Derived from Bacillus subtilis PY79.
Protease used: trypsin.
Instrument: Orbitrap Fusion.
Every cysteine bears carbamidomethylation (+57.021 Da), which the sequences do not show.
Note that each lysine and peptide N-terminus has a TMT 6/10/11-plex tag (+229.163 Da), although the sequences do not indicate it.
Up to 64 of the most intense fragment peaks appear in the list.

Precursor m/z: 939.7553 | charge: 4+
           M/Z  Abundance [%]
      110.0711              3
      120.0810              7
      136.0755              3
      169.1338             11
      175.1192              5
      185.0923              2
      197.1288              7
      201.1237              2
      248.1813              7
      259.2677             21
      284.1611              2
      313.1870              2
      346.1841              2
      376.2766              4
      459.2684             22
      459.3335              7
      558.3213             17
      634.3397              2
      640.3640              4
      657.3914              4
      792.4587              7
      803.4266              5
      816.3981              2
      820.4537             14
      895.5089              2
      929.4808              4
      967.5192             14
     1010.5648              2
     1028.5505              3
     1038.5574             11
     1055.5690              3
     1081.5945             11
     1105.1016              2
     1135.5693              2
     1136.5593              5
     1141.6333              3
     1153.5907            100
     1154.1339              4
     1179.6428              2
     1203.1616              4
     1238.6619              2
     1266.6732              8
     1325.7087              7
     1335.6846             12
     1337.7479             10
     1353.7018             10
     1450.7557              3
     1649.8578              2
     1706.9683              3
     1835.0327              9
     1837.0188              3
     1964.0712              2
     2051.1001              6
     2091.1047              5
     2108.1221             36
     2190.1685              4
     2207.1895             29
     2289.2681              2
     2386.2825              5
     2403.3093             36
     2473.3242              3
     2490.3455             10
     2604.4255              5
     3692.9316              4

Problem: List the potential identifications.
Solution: RGDVYFADLSPVVGSEQGGVRPVLVIQNDIGNR (confidence 99%)

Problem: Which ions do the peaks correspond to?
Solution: 1153.59 b8; 2403.31 y23; 2108.12 y20; 2207.19 y21; 459.27 y4; 558.32 b3; 820.45 b5; 967.52 b6; 1335.68 b10-H2O; 1038.56 b7; 169.13 internal-PV-CO; 1337.75 y12; 1353.70 b10; 2490.35 y24; 1835.03 y17; 1266.67 b9; 792.46 a5; 1325.71 a10; 120.08 immonium F; 197.13 internal-PV; 2051.10 y19; 175.12 y1; 2386.28 y23-NH3; 2091.10 y20-NH3; 1136.56 b8-NH3; 803.43 b5-NH3; 929.48 y8; 657.39 b4; 2190.17 y21-NH3; 640.36 b4-NH3; 136.08 immonium Y; 1706.97 y16; 1450.76 b11; 2473.32 y24-NH3; 1141.63 y10; 1028.55 y9; 284.16 internal-SPV; 1964.07 y18; 1135.57 b8-H2O; 816.40 y7; 1010.56 a7; 185.09 internal-SP; 201.12 internal-LS; 346.18 y3

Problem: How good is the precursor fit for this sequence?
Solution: Calculated m/z 939.7562 implies an error of -1.0 ppm.